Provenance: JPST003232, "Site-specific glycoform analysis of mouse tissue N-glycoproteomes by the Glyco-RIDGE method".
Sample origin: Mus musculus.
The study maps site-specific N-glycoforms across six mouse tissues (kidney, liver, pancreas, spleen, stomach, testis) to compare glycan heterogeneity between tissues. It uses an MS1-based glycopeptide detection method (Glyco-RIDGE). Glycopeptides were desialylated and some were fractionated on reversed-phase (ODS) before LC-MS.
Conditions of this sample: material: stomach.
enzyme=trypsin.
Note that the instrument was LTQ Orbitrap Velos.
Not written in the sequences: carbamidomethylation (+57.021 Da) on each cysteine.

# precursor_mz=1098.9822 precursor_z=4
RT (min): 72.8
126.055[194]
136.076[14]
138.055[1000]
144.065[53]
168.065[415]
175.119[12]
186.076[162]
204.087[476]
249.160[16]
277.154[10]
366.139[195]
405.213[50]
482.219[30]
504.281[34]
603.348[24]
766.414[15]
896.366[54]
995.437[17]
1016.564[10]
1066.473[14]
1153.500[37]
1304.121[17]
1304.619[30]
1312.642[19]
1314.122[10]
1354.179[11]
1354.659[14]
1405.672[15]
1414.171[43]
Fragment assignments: 136.08 (imm(Y)); 138.06 (ox HexNAc fragment); 144.07 (ox HexNAc fragment); 168.07 (ox HexNAc-2H2O); 175.12 (y1); 186.08 (ox HexNAc-H2O); 204.09 (ox HexNAc); 249.16 (a2); 277.15 (b2); 366.14 (ox HexHexNAc); 405.21 (b3); 482.22 (y3); 504.28 (b4); 603.35 (b5); 766.41 (b6); 896.37 (y7); 995.44 (y8); 1016.56 (b8); 1066.47 (y9); 1153.50 (y10); 1312.64 (Y0(2+)); 1414.17 (Y1(2+))
Ranked matches:
1. YIQVVYLHNNNISAVGQNDFCR with an N-glycan of about 1769 Da, composition not settled (prob. 0.90)
Precursor neutral mass: 4391.900 Da